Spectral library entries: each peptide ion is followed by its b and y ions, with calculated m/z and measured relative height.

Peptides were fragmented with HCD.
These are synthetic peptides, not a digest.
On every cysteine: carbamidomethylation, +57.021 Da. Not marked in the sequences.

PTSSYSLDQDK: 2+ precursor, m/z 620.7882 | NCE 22
1143.516 ... 3701 y10
1094.464 ... 800 b10
1042.469 ... 9999 y9
955.437 ... 1999 y8
868.405 ... 1999 y7
851.378 ... 1000 b8
736.351 ... 300 b7
705.341 ... 2800 y6
623.267 ... 300 b6
618.309 ... 900 y5
572.262 ... 400 y10++
536.235 ... 700 b5
505.225 ... 900 y4
390.198 ... 1300 y3
373.172 ... 900 b4
286.140 ... 700 b3
262.140 ... 400 y2
199.108 ... 4899 b2
147.113 ... 600 y1

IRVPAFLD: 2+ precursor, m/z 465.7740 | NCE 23
817.457 ... 100 y7
797.503 ... 1300 b7
684.419 ... 9999 b6
562.287 ... 200 y5
537.351 ... 1400 b5
399.255 ... 1899 b7++
394.197 ... 100 y3
369.261 ... 200 b3
342.713 ... 700 b6++
247.129 ... 1800 y2
134.045 ... 900 y1

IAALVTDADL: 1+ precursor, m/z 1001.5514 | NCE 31
888.467 ... 200 y9
755.430 ... 300 b8
684.393 ... 500 b7
633.309 ... 200 y6
569.366 ... 300 b6
534.241 ... 700 y5
468.318 ... 1300 b5
369.250 ... 3899 b4
318.166 ... 400 y3
256.166 ... 9999 b3
247.129 ... 400 y2
185.128 ... 2199 b2
132.102 ... 100 y1

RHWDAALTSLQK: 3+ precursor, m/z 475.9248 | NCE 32
1038.512 ... 100 b9
946.520 ... 300 y9
850.432 ... 700 b7
831.493 ... 700 y8
760.456 ... 1100 y7
737.348 ... 5297 b6
689.419 ... 2300 y6
666.311 ... 2800 b5
595.274 ... 3401 b4
576.335 ... 4899 y5
480.247 ... 300 b3
475.287 ... 2400 y4
425.720 ... 400 b7++
388.255 ... 1000 y3
369.178 ... 2199 b6++
345.213 ... 100 y6++
333.659 ... 6601 b5++
298.140 ... 9999 b4++
294.167 ... 2700 b2
288.671 ... 100 y5++
275.171 ... 1400 y2
240.627 ... 700 b3++
147.587 ... 200 b2++
147.113 ... 700 y1

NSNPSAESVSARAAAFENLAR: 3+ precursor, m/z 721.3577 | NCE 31
1024.511 ... 200 y20++
980.995 ... 1500 y19++
962.505 ... 200 y9
923.974 ... 9999 y18++
891.468 ... 100 y8
875.448 ... 2099 y17++
831.932 ... 1500 y16++
820.431 ... 200 y7
796.413 ... 1400 y15++
749.394 ... 100 y6
731.892 ... 1300 y14++
688.376 ... 400 y13++
638.841 ... 500 y12++
595.325 ... 200 y11++
473.283 ... 200 y4
375.201 ... 200 y6++
316.125 ... 500 b3
202.082 ... 1500 b2
175.119 ... 400 y1

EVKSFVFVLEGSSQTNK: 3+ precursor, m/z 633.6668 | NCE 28
1062.543 ... 500 y10
1049.603 ... 500 b9
963.474 ... 3501 y9
936.519 ... 3501 b8
885.475 ... 200 y16++
850.390 ... 7099 y8
837.451 ... 3501 b7
835.941 ... 300 y15++
819.922 ... 500 b15++
721.348 ... 9999 y7
690.382 ... 1800 b6
664.326 ... 2099 y6
654.843 ... 200 y12++
605.309 ... 200 y11++
591.314 ... 400 b5
577.294 ... 1400 y5
525.305 ... 200 b9++
490.262 ... 600 y4
482.241 ... 800 y9++
468.763 ... 1200 b8++
419.229 ... 800 b7++
362.203 ... 1200 y3
289.151 ... 200 y5++
261.156 ... 1000 y2
229.118 ... 300 b2
147.113 ... 1000 y1
131.081 ... 500 y2++